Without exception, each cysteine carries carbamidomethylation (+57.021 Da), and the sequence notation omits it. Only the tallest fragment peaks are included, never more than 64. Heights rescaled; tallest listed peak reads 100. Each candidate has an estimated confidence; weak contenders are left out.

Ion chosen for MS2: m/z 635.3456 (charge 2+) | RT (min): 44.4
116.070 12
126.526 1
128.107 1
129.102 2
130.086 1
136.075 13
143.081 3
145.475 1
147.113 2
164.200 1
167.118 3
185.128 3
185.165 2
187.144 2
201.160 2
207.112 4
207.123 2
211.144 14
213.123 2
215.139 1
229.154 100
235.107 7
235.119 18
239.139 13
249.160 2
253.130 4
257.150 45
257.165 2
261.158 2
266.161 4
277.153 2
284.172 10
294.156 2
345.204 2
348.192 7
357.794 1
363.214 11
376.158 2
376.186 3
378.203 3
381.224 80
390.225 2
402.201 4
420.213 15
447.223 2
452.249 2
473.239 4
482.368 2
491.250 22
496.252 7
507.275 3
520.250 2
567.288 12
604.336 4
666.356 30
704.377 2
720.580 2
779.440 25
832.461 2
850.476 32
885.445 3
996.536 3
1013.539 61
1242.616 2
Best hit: (+42.01)-TIYAIVADPHK
Chance of being right: 85%
Lower-ranked matches: another sequence or form, 15%
Modifications: acetylation on the N-terminus
Formula: C59H92N14O17
Theoretical neutral mass: 1268.6765 Da
Precursor mass error: +0.1 ppm
Share of listed intensity explained: 88%
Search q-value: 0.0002
Precursor neutral mass: 1268.677 Da
Peak labels:
116.070	a(1)+
129.102	y(1)-H2O+
130.086	y(1)-NH3+
136.075	immonium Y
147.113	y(1)+
185.128	int. AI
207.112	int. YA-CO
207.123	int. PH-CO
229.154	a(2)+
235.107	int. YA
235.119	int. PH
239.139	b(2)-H2O+
249.160	int. IY-CO
257.150	b(2)+
266.161	y(2)-H2O+
277.153	int. IY
284.172	y(2)+
348.192	int. IYA
363.214	y(3)-H2O+
381.224	y(3)+
390.225	y(7)++
402.201	b(3)-H2O+
420.213	b(3)+
473.239	b(4)-H2O+
491.250	b(4)+
496.252	y(4)+
507.275	y(9)++
567.288	y(5)+
604.336	b(5)+
666.356	y(6)+
779.440	y(7)+
832.461	y(8)-H2O+
850.476	y(8)+
1013.539	y(9)+

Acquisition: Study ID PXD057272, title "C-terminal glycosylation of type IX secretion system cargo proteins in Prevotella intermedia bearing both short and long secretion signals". Sample organism: Prevotella intermedia ATCC 25611 = DSM 20706. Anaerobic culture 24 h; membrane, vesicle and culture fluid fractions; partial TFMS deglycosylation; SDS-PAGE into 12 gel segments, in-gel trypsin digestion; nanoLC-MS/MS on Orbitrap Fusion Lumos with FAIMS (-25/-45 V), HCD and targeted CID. Recorded for this sample: strain: ATCC 25611; medium: brain-heart infusion and tryptic soy broth with hemin, vitamin K and cysteine; time: 24 h growth. Protease for the digest: trypsin. The spectra were recorded on Orbitrap Fusion Lumos.